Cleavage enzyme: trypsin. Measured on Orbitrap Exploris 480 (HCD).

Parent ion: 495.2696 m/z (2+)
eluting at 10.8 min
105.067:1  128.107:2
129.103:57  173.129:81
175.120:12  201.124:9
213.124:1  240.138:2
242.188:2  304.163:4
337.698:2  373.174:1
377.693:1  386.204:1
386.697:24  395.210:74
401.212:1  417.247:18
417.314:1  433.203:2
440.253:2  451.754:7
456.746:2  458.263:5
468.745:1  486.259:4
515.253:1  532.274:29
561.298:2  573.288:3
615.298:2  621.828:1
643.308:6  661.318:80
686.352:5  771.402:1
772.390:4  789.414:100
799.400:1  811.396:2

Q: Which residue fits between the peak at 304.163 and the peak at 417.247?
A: The match is leucine or isoleucine (L/I): gap 113.084, residue mass 113.084.

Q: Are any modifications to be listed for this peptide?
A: No, nothing to report.

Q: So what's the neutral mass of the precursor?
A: 988.525 Da, the result of (m/z minus 1.00728) times 2.

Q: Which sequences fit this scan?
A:
  SIKEDIER - 0.99

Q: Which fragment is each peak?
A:
- 175.120: y1
- 304.163: y2
- 417.247: y3
- 532.274: y4
- 661.318: y5
- 789.414: y6
- 395.210: y6^2+
- 451.754: y7^2+
- 201.124: b2
- 458.263: b4
- 573.288: b5
- 515.253: y4-NH3
- 643.308: y5-H2O
- 771.402: y6-H2O
- 772.390: y6-NH3
- 386.204: y6-H2O^2+
- 386.697: y6-NH3^2+
- 440.253: b4-H2O
- 173.129: a2
- 486.259: precursor-H2O^2+
- 242.188: int(IK)
- 373.174: int(KED)

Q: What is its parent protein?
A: Chaperone protein ClpB (clpB, Q72AW6, Nitratidesulfovibrio vulgaris), residues 479 to 486.